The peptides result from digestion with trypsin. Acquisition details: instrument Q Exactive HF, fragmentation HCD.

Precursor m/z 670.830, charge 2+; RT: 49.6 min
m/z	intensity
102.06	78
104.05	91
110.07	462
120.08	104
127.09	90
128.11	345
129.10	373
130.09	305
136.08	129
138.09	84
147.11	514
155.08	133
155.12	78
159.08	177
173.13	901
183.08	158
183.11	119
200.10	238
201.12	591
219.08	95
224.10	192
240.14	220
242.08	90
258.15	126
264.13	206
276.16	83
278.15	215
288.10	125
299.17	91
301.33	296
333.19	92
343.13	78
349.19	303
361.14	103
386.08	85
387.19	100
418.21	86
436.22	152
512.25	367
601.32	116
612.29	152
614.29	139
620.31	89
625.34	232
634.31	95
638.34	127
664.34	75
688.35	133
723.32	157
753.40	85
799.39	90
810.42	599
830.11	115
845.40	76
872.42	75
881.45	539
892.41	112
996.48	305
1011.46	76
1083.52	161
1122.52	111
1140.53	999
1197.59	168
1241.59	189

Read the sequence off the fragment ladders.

Converting the precursor at m/z 670.830 (2+) to neutral mass gives 1339.645 Da.

y ions read from the C-terminal end; the starting point is water plus a proton (19.018):
y1 147.11: +128.09 = K
y2 278.15: +131.04 = M
y3 349.19: +71.04 = A
y4 512.25: +163.06 = Y
y5 625.34: +113.09 = L/I
y6 753.40: +128.06 = Q
y7 810.42: +57.02 = G
y8 881.45: +71.03 = A
y9 996.48: +115.03 = D
y10 1083.52: +87.04 = S
y11 1140.53: +57.01 = G
y12 1241.59: +101.06 = T
Spacing between the final y ion and MH+: 99.06 = V

For the b series, read from the N-terminus and start from a proton (1.007):
b2 201.12: +200.11 = tentatively L/I + S, or T + V, order unknown
b3 258.15: +57.03 = G

For the matched peptide, VTGSDAGQLYAMK, the calculated mass is 1339.644 Da. The ladders do not distinguish L from I.

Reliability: firm
Ion assignments: y11 1140.53, a2 173.13, y7 810.42, b2 201.12, y8 881.45, y1 147.11, y1-H2O 129.10, y4 512.25, y1-NH3 130.09, y9 996.48, y3 349.19, y5 625.34, b3-H2O 240.14, y2 278.15, y12 1241.59, TG internal 159.08, y10 1083.52, y12-H2O 2+ 612.29, Imm-Y 136.08, b3 258.15, b2-H2O 183.11, y11-H2O 1122.52, TGSD internal 361.14, GQL internal 299.17, Imm-M 104.05, y6 753.40